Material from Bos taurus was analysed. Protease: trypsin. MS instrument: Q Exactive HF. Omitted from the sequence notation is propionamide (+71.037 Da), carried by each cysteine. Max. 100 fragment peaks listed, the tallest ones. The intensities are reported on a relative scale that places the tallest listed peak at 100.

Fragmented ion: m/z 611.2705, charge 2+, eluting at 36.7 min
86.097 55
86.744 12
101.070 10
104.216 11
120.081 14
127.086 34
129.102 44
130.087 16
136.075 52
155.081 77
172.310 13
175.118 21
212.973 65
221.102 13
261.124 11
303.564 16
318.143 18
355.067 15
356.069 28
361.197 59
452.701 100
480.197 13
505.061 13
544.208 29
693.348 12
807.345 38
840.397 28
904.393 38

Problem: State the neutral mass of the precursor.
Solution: In daltons, 1220.526, from (m/z − 1.00728) × 2.

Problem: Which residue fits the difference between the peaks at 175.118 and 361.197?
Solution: The gap is 186.079, which matches tryptophan (W), residue mass 186.079.

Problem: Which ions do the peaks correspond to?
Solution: 175.118 y1, 361.197 y2, 807.345 y6, 904.393 y7, 452.701 y7^2, 155.081 b2, 318.143 b3, 840.397 y7-CH4SO, 127.086 a2, 261.124 internal PY, 544.208 internal PPSM(+15.99)D, 136.075 imm. Y

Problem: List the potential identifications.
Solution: GPYPPSM(+15.99)DWR
Confidence: 0.98

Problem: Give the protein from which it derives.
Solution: Pro-cathepsin H (CTSH, Q3T0I2), residues 114 to 123.